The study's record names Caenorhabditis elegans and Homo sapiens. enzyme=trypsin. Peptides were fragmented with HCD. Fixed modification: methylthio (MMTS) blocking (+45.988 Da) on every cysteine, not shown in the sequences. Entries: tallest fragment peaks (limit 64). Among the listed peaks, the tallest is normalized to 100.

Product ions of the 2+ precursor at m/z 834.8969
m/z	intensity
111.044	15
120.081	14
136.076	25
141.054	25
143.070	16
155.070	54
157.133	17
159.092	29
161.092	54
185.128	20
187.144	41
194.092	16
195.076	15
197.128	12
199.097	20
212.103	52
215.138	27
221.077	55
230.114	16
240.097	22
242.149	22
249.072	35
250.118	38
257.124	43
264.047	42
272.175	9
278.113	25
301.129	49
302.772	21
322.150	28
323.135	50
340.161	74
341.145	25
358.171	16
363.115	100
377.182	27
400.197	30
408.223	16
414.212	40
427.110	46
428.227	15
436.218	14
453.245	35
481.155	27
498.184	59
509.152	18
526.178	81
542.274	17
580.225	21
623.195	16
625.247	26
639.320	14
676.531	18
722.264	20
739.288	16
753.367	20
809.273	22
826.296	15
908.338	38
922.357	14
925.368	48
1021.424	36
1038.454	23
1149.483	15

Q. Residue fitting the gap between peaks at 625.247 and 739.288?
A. The gap amounts to 114.041; the matching residue is asparagine (N) at residue mass 114.043.

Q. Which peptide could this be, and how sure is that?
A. VCNYVNWIQQTIAA
Match probability: 99%

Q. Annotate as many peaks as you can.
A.
b(3)+	363.115
b(4)+	526.178
QQT-H2O internal	340.161
a(4)+	498.184
a(2)+	221.077
y(2)+	161.092
b(7)+	925.368
CNY internal	427.110
NWI internal	414.212
b(7)-NH3+	908.338
b(8)-NH3+	1021.424
b(2)+	249.072
VNW internal	400.197
W immonium	159.092
NYV internal	377.182
b(5)+	625.247
Y immonium	136.076
b(8)+	1038.454
b(6)-NH3+	722.264
b(4)-NH3+	509.152
NWIQ internal	542.274
b(6)+	739.288
QQT internal	358.171
WIQ internal	428.227
b(9)-NH3+	1149.483

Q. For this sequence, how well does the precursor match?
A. We calculate m/z 834.8973, so the error is -0.4 ppm.

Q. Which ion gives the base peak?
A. The identity of the m/z 363.115 peak is b(3)+: the first 3 residues (VCN), charge 1+.

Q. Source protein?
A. Trypsin (P00761, Sus scrofa), residues 217 to 230.